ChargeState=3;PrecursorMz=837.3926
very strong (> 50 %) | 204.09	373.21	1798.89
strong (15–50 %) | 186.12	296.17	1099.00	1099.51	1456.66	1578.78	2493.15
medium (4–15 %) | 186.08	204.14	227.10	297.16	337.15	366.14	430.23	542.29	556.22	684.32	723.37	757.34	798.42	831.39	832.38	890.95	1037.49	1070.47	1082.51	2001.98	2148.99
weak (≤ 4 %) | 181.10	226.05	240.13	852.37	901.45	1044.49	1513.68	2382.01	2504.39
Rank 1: QGKPEEEAKPDEQGQDEGKPEK[Carbamidomethyl] (prob. 30%) or none of these (prob. 70%)
Interpreted peaks:
* 186.12 = y1-H2O
* 204.14 = y1
* 296.17 = b3-H2O
* 297.16 = b3-NH3
* 430.23 = y3
* 757.34 = y13²⁺
* 831.39 = precursor-H2O³⁺
* 852.37 = b8-NH3
* 1044.49 = y9
* 1099.00 = y19²⁺
* 1099.51 = y19²⁺ iso1
* 1513.68 = y13

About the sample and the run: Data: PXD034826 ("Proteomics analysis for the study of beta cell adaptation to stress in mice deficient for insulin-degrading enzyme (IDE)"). organism=Mus musculus. Conditions of this sample: strain: NOD; material: pancreatic islets. The enzyme used for digestion was trypsin. Measured on timsTOF. Fragment peaks have been charge-reduced to 1+ wherever their charge could be determined.